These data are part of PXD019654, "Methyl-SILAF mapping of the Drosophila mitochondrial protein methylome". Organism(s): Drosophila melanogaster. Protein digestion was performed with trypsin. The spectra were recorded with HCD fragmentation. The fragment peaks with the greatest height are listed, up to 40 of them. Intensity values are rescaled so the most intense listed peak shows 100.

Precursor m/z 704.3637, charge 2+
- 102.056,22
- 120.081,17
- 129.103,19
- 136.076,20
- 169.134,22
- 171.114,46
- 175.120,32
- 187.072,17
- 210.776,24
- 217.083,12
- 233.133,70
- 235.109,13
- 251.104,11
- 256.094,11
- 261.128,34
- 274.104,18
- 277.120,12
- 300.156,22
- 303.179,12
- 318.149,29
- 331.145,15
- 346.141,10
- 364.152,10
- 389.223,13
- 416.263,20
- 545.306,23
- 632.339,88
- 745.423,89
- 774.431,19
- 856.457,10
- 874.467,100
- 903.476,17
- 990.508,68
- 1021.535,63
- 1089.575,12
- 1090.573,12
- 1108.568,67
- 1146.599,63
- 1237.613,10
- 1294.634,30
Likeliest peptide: LGESFELSELQR - 0.99
Modified residues: none
Monoisotopic mass: 1406.7042 Da
Precursor error: +6.2 ppm
Explained intensity: 63%
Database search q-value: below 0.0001
Protein: Large ribosomal subunit protein mL44 (mRpL44, Q7K141)
Location: 87-98
Protein's organism: Drosophila melanogaster
Ion assignments: 102.056 = imm. E; 120.081 = imm. F; 171.114 = b2; 175.120 = y1; 187.072 = internal-GE; 217.083 = internal-ES; 235.109 = internal-SF; 256.094 = internal-GES-H2O; 274.104 = internal-GES; 277.120 = internal-FE; 300.156 = b3; 303.179 = y2; 346.141 = internal-ESF-H2O; 364.152 = internal-ESF; 416.263 = y3; 545.306 = y4; 632.339 = y5; 745.423 = y6; 856.457 = y7-H2O; 874.467 = y7; 1021.535 = y8; 1108.568 = y9; 1237.613 = y10; 1294.634 = y11